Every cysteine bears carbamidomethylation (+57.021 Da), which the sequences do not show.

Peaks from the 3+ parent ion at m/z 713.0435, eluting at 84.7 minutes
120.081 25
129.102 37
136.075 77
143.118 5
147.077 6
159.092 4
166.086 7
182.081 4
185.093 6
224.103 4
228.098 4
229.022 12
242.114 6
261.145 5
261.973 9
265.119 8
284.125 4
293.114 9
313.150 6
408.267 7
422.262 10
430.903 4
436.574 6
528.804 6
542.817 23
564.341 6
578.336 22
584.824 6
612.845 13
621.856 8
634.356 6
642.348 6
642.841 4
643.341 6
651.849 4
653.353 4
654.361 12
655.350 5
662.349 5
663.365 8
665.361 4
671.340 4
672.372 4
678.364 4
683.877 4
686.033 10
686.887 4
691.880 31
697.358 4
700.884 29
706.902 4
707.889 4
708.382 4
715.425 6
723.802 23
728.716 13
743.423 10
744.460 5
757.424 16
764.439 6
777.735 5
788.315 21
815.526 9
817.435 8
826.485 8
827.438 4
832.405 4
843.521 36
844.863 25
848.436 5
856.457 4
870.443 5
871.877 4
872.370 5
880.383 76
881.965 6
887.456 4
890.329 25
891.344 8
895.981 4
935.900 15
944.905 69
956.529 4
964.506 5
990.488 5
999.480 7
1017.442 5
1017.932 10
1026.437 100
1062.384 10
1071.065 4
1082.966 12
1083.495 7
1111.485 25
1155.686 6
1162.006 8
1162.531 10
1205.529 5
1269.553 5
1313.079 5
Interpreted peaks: [(120.081, "Imm-F"), (136.075, "Imm-Y"), (224.103, "int. PSG-H2O"), (242.114, "int. PSG"), (261.145, "y2"), (313.150, "int. PSGA"), (422.262, "b8^2"), (542.817, "b11^2"), (578.336, "b12^2"), (612.845, "b13-H2O^2"), (621.856, "b13^2"), (663.365, "b14-H2O^2"), (672.372, "b14^2"), (691.880, "b15-H2O^2"), (700.884, "b15^2"), (744.460, "b7"), (757.424, "b16^2"), (815.526, "a8"), (826.485, "b8-NH3"), (843.521, "b8"), (1155.686, "b12")]
Candidate peptides: {"KGLFRAAVPSGASTGIYEALE": "90%"}
Chemical formula: C96H153N25O30
Explained intensity: 30%
Neutral mass: 2136.109 Da

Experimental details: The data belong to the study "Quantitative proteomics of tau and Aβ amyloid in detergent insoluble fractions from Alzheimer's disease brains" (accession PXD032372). The specimen is from Homo sapiens. Proteins were proteolysed with Lys-N. The spectra come from Orbitrap Eclipse, and fragmentation was by HCD.